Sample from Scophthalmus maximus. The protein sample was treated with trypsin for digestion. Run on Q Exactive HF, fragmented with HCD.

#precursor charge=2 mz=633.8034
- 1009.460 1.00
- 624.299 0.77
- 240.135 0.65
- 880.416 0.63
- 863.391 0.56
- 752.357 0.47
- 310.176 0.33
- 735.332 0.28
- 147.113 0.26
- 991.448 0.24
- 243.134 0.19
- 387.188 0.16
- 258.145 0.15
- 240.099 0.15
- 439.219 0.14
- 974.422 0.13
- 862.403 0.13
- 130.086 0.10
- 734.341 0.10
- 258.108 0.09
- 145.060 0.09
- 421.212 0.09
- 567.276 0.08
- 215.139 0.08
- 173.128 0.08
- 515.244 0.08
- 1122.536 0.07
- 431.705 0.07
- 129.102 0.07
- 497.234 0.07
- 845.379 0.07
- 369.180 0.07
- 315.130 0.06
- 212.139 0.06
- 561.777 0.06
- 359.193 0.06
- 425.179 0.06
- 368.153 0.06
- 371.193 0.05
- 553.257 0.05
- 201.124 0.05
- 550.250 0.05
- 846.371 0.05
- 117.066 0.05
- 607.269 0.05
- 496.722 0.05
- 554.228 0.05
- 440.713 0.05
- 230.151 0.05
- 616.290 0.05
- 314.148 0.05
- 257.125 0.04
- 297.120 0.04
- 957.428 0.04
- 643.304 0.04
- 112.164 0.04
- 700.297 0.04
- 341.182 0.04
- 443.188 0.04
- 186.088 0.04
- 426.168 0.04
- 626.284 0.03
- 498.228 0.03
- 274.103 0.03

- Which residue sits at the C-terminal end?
  K (lysine).

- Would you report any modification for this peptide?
  Negative.

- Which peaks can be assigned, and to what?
  y1: 147.113
y2: 310.176
y3: 439.219
y4: 567.276
y5: 624.299
y6: 752.357
y7: 880.416
y7(2+): 440.713
y8: 1009.460
y9: 1122.536
y9(2+): 561.777
b2: 145.060
b3: 258.145
b4: 387.188
b5: 515.244
b6: 643.304
b9: 957.428
y1-18: 129.102
y1-17: 130.086
y3-18: 421.212
y4-17: 550.250
y5-17: 607.269
y6-18: 734.341
y6-17: 735.332
y7-18: 862.403
y7-17: 863.391
y7-18(2+): 431.705
y8-18: 991.448
y8-17(2+): 496.722
y9-17(2+): 553.257
b3-18: 240.135
b4-18: 369.180
b5-18: 497.234
b6-17: 626.284
a2: 117.066
a3: 230.151
a4: 359.193
int. SI-28: 173.128
int. QG: 186.088
int. SI: 201.124
int. IE-28: 215.139
int. EQ-18: 240.099
int. IE: 243.134
int. QQ: 257.125
int. EQ: 258.108
int. GQE-18: 297.120
int. QQG: 314.148
int. GQE: 315.130
int. IEQ: 371.193
int. EQQG: 443.188

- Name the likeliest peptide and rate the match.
  GSIEQQGQEYK
Est. probability: 99%